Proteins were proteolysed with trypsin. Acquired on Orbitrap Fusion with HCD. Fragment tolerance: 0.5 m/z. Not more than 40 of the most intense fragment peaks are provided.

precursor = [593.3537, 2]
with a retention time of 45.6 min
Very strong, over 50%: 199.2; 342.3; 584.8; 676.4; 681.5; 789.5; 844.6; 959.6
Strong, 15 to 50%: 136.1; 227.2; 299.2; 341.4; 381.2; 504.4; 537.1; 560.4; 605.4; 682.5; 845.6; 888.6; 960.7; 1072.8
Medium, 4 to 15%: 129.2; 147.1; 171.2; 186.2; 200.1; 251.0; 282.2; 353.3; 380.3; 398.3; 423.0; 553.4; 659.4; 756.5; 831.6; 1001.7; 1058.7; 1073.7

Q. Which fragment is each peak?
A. 147.1 (y1 +K); 681.5 (y6); 341.4 (y6++); 844.6 (y7 +Y); 423.0 (y7++); 959.6 (y8 +D); 1072.8 (y9 +L); 537.1 (y9++); 227.2 (b2 +IL); 342.3 (b3 +D); 129.2 (y1-H2O); 199.2 (a2); 584.8 (prec-H2O++); 136.1 (immonium Y); 682.5 (y6 isotope); 845.6 (y7 isotope); 960.7 (y8 isotope); 1073.7 (y9 isotope)

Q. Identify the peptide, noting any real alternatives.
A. ILDYPARPLK (confident, 99%)

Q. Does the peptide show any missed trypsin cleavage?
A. The peptide contains none.

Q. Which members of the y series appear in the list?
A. y1, y6, y7, y8 and y9.